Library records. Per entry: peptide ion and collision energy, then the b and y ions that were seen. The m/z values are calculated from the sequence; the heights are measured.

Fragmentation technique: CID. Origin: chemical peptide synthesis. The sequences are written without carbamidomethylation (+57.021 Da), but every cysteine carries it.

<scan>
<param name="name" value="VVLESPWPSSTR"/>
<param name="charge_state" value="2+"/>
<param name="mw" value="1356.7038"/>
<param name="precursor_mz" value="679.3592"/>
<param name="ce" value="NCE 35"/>
<mass_to_charge>199.144 276.167 312.228 363.199 415.711 441.271 450.231 459.227 523.749 528.303 547.283 580.291 625.356 629.825 733.363 811.435 830.416 908.488 917.448 995.520 1046.490 1082.552 1159.574</mass_to_charge>
<height>4 2 15 2 5 15 7 10 12 24 57 50 3 4 7 30 100 2 62 2 27 1 20</height>
<ion>"b2+" "y2+" "b3+" "y3+" "y7++" "b4+" "y4+" "y8++" "y9++" "b5+" "y5+" "y10++" "b6+" "y11++" "y6+" "b7+" "y7+" "b8+" "y8+" "b9+" "y9+" "b10+" "y10+"</ion>
</scan>

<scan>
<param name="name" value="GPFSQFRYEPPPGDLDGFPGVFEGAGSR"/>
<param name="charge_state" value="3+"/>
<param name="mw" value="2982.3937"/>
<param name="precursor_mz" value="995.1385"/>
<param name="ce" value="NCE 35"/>
<mass_to_charge>447.231 488.746 576.274 605.288 653.814 702.341 723.342 730.852 788.365 820.410 822.410 844.907 879.432 887.923 902.420 930.931 936.450 976.485 983.473 1004.465 1052.992 1081.503 1082.503 1112.516 1123.553 1131.037 1160.553 1180.575 1204.571 1209.569 1234.088 1269.092 1295.601 1297.603 1298.117 1333.122 1341.633 1408.686 1677.787</mass_to_charge>
<height>3 11 3 3 7 2 11 2 6 2 2 12 4 9 12 7 100 51 3 4 2 2 2 48 2 9 4 11 3 5 3 3 6 3 1 2 2 3 2</height>
<ion>"y5+" "y10++" "y6+" "b10++" "b11++" "b12++" "y7+" "b13++" "b14++" "b7+" "y8+" "b15++" "y9+" "y18++" "b16++" "b17++" "y19++" "y10+" "b8+" "b18++" "b19++" "b20++" "y21++" "b9+" "y11+" "b21++" "y22++" "y12+" "b22++" "b10+" "y23++" "b23++" "y13+" "b24++" "y24++" "b25++" "y25++" "y14+" "y17+"</ion>
</scan>

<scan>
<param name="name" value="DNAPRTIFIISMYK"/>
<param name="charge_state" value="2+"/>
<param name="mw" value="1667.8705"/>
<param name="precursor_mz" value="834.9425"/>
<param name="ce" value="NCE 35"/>
<mass_to_charge>310.176 441.217 458.238 514.780 528.249 554.268 558.312 571.322 614.838 636.363 641.333 655.316 680.358 684.889 720.408 754.417 761.890 768.400 777.429 901.485 915.468 1014.569 1028.552 1115.617 1141.636 1228.668 1359.709 1368.771 1522.772</mass_to_charge>
<height>10 4 2 6 14 2 3 4 4 1 12 3 2 8 9 5 11 39 100 4 11 2 19 3 22 10 17 1 11</height>
<ion>"y2+" "y3+" "b8++" "b9++" "y4+" "b5+" "y9++" "b10++" "b11++" "y10++" "y5+" "b6+" "b12++" "y11++" "y12++" "y6+" "b13++" "b7+" "y13++" "y7+" "b8+" "y8+" "b9+" "y9+" "b10+" "b11+" "b12+" "y11+" "b13+"</ion>
</scan>

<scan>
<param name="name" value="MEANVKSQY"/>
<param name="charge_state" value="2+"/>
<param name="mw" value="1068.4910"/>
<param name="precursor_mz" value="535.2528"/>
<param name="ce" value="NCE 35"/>
<mass_to_charge>182.081 261.090 310.140 332.127 369.693 397.172 405.211 444.716 446.170 469.733 525.267 545.239 624.335 673.334 738.378 760.366 809.415 888.424 938.458</mass_to_charge>
<height>15 51 2 19 1 11 1 20 12 4 44 22 17 4 29 6 100 31 12</height>
<ion>"y1+" "b2+" "y2+" "b3+" "y6++" "y3+" "y7++" "b8++" "b4+" "y8++" "y4+" "b5+" "y5+" "b6+" "y6+" "b7+" "y7+" "b8+" "y8+"</ion>
</scan>

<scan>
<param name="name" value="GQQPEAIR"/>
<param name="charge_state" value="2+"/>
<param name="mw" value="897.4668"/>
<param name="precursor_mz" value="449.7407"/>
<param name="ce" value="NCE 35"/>
<mass_to_charge>175.119 186.087 288.203 314.146 357.201 359.240 411.199 421.230 488.283 540.241 585.336 611.278 713.394 724.362</mass_to_charge>
<height>18 25 3 39 33 2 3 2 2 2 100 3 44 4</height>
<ion>"y1+" "b2+" "y2+" "b3+" "y6++" "y3+" "b4+" "y7++" "y4+" "b5+" "y5+" "b6+" "y6+" "b7+"</ion>
</scan>

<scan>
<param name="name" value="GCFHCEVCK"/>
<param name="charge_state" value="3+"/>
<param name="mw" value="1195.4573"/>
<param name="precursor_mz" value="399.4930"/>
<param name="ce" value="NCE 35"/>
<mass_to_charge>218.059 348.146 416.676 490.210 535.254 695.285</mass_to_charge>
<height>9 2 5 100 1 2</height>
<ion>"b2+" "y5++" "y6++" "y7++" "y4+" "y5+"</ion>
</scan>

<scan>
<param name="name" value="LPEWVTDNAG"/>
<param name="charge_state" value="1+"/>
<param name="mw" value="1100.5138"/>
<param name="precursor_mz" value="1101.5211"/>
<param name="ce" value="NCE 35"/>
<mass_to_charge>477.194 526.266 576.262 625.334 726.382 762.342 841.409 891.384 955.452 988.437 1026.489</mass_to_charge>
<height>2 12 5 48 12 19 72 3 47 14 100</height>
<ion>"y5+" "b4+" "y6+" "b5+" "b6+" "y7+" "b7+" "y8+" "b8+" "y9+" "b9+"</ion>
</scan>

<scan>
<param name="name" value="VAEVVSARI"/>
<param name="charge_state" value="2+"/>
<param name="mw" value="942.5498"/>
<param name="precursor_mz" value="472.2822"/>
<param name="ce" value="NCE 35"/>
<mass_to_charge>171.113 273.174 288.203 300.155 359.240 387.229 399.224 406.735 422.748 446.272 498.292 545.341 585.324 644.409 656.361 773.452 812.462 844.489</mass_to_charge>
<height>24 2 16 34 32 17 66 94 3 91 47 100 16 36 4 43 27 4</height>
<ion>"b2+" "y5++" "y2+" "b3+" "y3+" "y7++" "b4+" "b8++" "y8++" "y4+" "b5+" "y5+" "b6+" "y6+" "b7+" "y7+" "b8+" "y8+"</ion>
</scan>

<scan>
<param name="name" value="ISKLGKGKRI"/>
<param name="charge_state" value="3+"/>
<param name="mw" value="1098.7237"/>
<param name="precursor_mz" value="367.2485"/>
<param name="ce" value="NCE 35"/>
<mass_to_charge>201.123 237.163 288.203 301.211 329.722 386.264 442.302 450.311 473.319 484.822 493.827 499.324 771.520</mass_to_charge>
<height>4 3 3 2 34 10 3 38 5 3 100 6 1</height>
<ion>"b2+" "y4++" "y2+" "y5++" "y6++" "y7++" "b4+" "y8++" "y4+" "b9++" "y9++" "b5+" "y7+"</ion>
</scan>

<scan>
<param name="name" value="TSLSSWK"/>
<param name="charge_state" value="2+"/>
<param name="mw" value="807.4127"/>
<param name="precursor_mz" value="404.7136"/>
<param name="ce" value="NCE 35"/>
<mass_to_charge>189.087 302.171 310.674 333.192 389.203 420.224 507.256 620.340 707.372</mass_to_charge>
<height>34 4 4 1 3 6 39 100 8</height>
<ion>"b2+" "b3+" "y5++" "y2+" "b4+" "y3+" "y4+" "y5+" "y6+"</ion>
</scan>

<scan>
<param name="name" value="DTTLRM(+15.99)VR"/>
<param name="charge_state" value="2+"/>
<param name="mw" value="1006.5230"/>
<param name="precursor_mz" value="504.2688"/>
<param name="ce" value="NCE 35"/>
<mass_to_charge>175.119 274.187 396.231 421.223 431.214 446.755 587.315 833.419</mass_to_charge>
<height>6 1 2 3 1 100 2 7</height>
<ion>"y1+" "y2+" "y6++" "y3+" "b4+" "y7++" "b5+" "b7+"</ion>
</scan>